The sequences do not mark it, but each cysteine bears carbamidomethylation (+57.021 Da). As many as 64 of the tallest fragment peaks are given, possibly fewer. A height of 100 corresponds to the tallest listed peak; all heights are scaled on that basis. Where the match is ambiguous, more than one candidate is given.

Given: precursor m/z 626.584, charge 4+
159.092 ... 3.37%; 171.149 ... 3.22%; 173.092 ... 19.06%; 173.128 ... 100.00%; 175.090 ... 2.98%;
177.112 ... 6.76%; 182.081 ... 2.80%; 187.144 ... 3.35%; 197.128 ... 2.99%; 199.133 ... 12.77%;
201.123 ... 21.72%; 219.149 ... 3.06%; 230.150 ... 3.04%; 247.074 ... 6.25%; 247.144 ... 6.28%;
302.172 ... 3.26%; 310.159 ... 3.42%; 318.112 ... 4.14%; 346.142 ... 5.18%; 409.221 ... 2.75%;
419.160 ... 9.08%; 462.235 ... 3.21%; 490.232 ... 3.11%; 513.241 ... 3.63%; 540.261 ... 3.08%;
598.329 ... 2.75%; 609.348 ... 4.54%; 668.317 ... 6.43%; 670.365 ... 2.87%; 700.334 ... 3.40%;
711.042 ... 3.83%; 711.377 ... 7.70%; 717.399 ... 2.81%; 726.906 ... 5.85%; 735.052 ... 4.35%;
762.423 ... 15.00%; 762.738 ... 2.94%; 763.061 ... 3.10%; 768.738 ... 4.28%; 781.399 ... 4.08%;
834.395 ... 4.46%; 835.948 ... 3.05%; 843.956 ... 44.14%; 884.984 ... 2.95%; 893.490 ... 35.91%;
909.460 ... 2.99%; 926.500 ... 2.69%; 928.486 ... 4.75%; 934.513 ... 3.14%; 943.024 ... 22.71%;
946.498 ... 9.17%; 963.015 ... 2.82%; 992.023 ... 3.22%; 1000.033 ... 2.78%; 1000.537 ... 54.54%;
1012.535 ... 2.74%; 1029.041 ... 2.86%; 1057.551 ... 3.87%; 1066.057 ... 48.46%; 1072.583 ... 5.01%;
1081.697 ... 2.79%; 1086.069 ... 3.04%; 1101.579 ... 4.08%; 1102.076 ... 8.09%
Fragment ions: 173.092 (TA internal), 173.128 (a2), 201.123 (b2), 247.074 (MD internal), 302.172 (b3), 318.112 (AMD internal), 346.142 (MDV internal), 419.160 (TAMD internal), 670.365 (y12(2+)), 700.334 (b7-H2O), 711.042 (y19(3+)), 711.377 (y19(3+) 13C), 726.906 (y13(2+)), 762.423 (y14(2+)), 843.956 (y15(2+)), 884.984 (y16-NH3(2+)), 893.490 (y16(2+)), 909.460 (y9-H2O), 934.513 (y17-NH3(2+)), 943.024 (y17(2+)), 992.023 (y18-NH3(2+)), 1000.537 (y18(2+)), 1057.551 (y19-NH3(2+)), 1066.057 (y19(2+)), 1101.579 (y20(2+)), 1102.076 (y20(2+) 13C)
Peptide call: TVTAMDVVYALKRQGRTLYGFGG
Chance of being right: 90%
Close rivals: none
PTMs: none | Chemical formula: C112H179N31O32S | Matched intensity: 74% | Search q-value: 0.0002 | Protein's organism: Drosophila melanogaster | Order not fixed by the main ion series: T1-V2, K12-G23

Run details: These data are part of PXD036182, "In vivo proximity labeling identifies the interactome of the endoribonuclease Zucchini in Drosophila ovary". Sample origin: Drosophila melanogaster. Conditions of this sample: material: ovary; extract: streptavidin-enriched biotinylated peptides. The digest was prepared with trypsin. Acquired on Orbitrap Eclipse with HCD.